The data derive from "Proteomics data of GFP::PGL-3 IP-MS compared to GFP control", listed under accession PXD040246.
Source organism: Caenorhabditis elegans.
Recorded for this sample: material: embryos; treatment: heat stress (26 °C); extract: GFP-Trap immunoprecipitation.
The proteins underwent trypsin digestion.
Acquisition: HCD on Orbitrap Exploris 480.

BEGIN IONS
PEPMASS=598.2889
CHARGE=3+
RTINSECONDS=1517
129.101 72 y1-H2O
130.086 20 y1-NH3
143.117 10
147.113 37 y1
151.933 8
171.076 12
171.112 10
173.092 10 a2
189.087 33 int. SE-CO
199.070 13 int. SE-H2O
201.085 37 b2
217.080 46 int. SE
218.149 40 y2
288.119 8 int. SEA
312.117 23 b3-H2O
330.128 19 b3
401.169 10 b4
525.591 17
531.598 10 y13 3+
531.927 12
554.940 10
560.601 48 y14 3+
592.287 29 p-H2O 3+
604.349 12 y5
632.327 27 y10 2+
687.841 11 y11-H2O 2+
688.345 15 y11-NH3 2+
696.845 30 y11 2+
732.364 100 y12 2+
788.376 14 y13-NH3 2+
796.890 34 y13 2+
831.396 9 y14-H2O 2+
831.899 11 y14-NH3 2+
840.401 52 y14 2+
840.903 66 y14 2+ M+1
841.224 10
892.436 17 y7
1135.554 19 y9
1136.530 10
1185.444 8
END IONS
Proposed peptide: (ac)-ASEAEKDKC(cam)QSWLAK (0.99)
Modifications: acetylation on the N-terminus and carbamidomethylation on C9; Molecular formula: C76H121N21O27S; Precursor mass error: -0.7 ppm; Intensity explained: 89%; Protein match: protein-synthesizing GTPase (eif-2gamma, Q95XR0); Location: 2-16; Observed mass: 1791.845 Da